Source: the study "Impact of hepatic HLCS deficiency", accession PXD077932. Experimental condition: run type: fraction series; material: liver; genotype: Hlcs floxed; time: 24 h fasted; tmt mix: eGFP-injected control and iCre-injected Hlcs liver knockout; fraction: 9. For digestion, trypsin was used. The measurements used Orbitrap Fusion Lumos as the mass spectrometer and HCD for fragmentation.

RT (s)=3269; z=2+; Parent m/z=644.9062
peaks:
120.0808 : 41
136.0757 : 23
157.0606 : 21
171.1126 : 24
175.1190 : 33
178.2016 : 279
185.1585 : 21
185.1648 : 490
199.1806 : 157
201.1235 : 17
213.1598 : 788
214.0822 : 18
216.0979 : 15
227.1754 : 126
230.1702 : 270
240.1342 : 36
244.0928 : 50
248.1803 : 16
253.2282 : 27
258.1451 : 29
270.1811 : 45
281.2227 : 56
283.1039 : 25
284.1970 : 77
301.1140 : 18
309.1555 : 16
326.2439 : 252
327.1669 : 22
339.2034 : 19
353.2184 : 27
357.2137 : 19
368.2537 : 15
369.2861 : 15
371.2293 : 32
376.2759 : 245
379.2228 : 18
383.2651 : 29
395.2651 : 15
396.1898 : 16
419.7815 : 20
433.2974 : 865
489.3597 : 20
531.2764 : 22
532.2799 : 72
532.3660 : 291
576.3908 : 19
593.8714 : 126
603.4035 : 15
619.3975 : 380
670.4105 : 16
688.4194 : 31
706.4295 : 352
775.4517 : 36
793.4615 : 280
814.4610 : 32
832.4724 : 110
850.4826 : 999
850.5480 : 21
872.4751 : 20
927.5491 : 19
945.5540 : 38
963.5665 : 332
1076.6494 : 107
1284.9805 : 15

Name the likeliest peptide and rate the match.
1. LVLLGSSSVGK[+229.1629], probability 0.99

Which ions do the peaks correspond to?
internal LG 171.1126
a2 185.1648
internal LL-CO 199.1806
b2 213.1598
internal LL 227.1754
cleaved tag 230.1702
internal LGS-H2O 240.1342
internal LGS 258.1451
internal LLG 284.1970
b3 326.2439
internal LLGS 371.2293
y1 376.2759
internal VLLG 383.2651
y2 433.2974
y3 532.3660
y4 619.3975
b7 670.4105
y5-H2O 688.4194
y5 706.4295
y6-H2O 775.4517
y6 793.4615
y7-H2O 832.4724
y7 850.4826
y8-H2O 945.5540
y8 963.5665
y9 1076.6494